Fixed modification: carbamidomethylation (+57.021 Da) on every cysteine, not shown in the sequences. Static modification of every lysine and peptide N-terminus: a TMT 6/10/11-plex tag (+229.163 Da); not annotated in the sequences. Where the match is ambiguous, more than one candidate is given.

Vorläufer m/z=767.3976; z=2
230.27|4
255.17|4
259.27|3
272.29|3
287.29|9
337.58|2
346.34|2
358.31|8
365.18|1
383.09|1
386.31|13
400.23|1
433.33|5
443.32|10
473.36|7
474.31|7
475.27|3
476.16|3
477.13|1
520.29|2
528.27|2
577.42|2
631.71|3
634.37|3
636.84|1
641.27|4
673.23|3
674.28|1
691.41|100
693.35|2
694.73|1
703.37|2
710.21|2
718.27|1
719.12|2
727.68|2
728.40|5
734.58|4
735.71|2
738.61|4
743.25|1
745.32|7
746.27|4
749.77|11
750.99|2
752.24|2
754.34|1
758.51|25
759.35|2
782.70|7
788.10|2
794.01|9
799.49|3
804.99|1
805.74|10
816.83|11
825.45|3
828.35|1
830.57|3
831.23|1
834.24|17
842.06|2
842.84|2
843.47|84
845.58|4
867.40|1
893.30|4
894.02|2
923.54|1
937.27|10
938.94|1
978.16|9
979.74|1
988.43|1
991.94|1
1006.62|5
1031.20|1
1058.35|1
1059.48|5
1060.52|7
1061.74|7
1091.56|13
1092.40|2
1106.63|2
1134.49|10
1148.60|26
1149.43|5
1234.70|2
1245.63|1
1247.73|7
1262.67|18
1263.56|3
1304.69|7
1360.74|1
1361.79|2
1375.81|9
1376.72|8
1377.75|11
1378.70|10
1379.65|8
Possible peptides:
1) GVGPTSDYQQPR, probability 99%
Mods: only the fixed ones | Elemental formula: C63[13C]4H105N18[15N]O22 | Intensity explained: 54% | Bonds covered: 8 of 11 | Protein: O-acetyl-ADP-ribose deacetylase MACROD2 (PAPYR_2483, A0ABQ8UTI7) | Taxon: Paratrimastix pyriformis | Order taken from the database: P4-S6, P11-R12
Fragment matches: 255.17 [y2-NH3]; 259.27 [a1]; 272.29 [y2]; 287.29 [b1]; 358.31 [a2]; 386.31 [b2]; 443.32 [b3]; 528.27 [y4]; 691.41 [y5]; 728.40 [b6]; 758.51 [precursor-H2O 2+]; 825.45 [b7-H2O]; 843.47 [b7]; 1006.62 [b8]; 1091.56 [y9]; 1092.40 [y9 isotope]; 1134.49 [b9]; 1148.60 [y10]; 1149.43 [y10 isotope]; 1247.73 [y11]; 1262.67 [b10]; 1263.56 [b10 isotope]

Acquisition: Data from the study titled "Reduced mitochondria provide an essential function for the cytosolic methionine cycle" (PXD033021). Derived from Paratrimastix pyriformis. Sample details: material: cells; tmt channels: differential centrifugation subcellular fractions (LOPIT). Digested with trypsin. Instrument: Orbitrap Fusion (fragmentation by CID). The fragment scans are low resolution (about ±0.5 m/z).